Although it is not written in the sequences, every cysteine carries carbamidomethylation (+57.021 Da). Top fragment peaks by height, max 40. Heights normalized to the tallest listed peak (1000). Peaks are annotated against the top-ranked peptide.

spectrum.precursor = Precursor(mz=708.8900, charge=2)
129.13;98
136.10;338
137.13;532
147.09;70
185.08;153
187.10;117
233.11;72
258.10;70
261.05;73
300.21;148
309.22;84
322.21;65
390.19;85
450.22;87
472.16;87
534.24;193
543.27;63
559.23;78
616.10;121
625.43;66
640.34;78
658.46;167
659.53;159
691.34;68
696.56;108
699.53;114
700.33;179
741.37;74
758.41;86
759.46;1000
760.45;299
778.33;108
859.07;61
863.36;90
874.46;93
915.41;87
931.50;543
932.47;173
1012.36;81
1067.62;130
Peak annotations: 185.08: y1+, 450.22: y3+, 759.46: y6+, 874.46: y7+, 931.50: y8+, 1067.62: y9+, 534.24: y9++, 616.10: y10++, 187.10: b2+, 543.27: b5+, 658.46: b6+, 741.37: y6-H2O+, 640.34: b6-H2O+, 136.10: imm. Y, 760.45: y6+ M+1, 932.47: y8+ M+1
Rank 1: VSYK(+8)GDPIVQHR(+10)
Conf.: 0.99
Mods: a heavy SILAC label on K4 and a heavy SILAC label on R12; Elemental formula: C50[13C]12H99N13[15N]6O18; Cleavages seen: 7 of 11; From protein: Signal transducer and activator of transcription 3 (STAT3, P40763); Location: 291-302; Taxon: Homo sapiens; Order not fixed by the main ion series: V1-S2, P7-V9, Q10-H11

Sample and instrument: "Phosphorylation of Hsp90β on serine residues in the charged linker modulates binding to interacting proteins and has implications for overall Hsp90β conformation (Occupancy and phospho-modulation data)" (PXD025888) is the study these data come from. Species: Homo sapiens. Tandem mass spectra were obtained on Orbitrap Fusion. Fragment masses are of low resolution, good to about 0.5 m/z.